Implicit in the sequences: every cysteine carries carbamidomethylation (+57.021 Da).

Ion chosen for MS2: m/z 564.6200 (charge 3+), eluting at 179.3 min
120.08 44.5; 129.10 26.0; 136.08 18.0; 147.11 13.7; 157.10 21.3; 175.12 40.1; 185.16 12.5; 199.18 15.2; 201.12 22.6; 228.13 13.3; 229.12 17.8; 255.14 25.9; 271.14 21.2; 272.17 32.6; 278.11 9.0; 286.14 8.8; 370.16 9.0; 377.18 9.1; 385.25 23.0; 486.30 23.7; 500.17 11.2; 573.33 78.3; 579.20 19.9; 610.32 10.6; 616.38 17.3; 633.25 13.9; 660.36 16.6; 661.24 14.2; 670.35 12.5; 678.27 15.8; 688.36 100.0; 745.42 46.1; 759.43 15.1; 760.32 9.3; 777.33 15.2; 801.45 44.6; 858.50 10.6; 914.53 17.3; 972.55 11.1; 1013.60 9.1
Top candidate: DGENYVVLLDSTLPR as its M+1 isotope (prob. 85%)
Modifications: none
Intensity explained: 62%
Neutral mass: 1690.838 Da (M+1 peak)
Residues whose order the peaks leave open: D1-Y5
Interpreted peaks:
136.08: immonium Y
175.12: y1
201.12: int. LD-CO
229.12: int. LD
255.14: y2-NH3
272.17: y2
278.11: int. NY
377.18: int. NYV
385.25: y3
486.30: y4
573.33: y5
579.20: b5
661.24: b6-NH3
670.35: y6-H2O
678.27: b6
688.36: y6
760.32: b7-NH3
777.33: b7
801.45: y7
914.53: y8
1013.60: y9

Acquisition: Organism(s): Homo sapiens. Experimental condition: run type: fraction series; strain: HEK293; material: cells; dose: 250 µg peptide; fraction: 01. Proteolytic enzyme: trypsin. Fragmentation technique: HCD.